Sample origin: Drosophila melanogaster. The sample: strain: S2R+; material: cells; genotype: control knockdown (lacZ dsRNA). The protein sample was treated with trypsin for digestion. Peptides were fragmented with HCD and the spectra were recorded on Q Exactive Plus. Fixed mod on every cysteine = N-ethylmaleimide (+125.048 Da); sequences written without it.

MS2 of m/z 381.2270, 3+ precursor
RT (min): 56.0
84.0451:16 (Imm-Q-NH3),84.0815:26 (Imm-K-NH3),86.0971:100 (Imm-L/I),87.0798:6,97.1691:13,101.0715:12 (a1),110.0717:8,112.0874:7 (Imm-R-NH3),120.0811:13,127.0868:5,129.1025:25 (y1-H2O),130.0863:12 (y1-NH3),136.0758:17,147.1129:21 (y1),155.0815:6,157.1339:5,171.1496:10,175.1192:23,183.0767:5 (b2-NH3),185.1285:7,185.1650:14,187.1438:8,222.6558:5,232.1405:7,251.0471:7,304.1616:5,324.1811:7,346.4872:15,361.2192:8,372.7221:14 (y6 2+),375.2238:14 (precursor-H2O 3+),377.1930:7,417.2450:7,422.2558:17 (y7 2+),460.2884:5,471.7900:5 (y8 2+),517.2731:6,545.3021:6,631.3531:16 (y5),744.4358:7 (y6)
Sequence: QAVVLNDRVK
Estimated confidence: 0.99
Modified residues: none
Theoretical neutral mass: 1140.6615 Da
Precursor error: -2.0 ppm
Matched intensity: 57%
Bonds covered: 5 of 9
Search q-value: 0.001
Order taken from the database: Q1-A2, N6-V9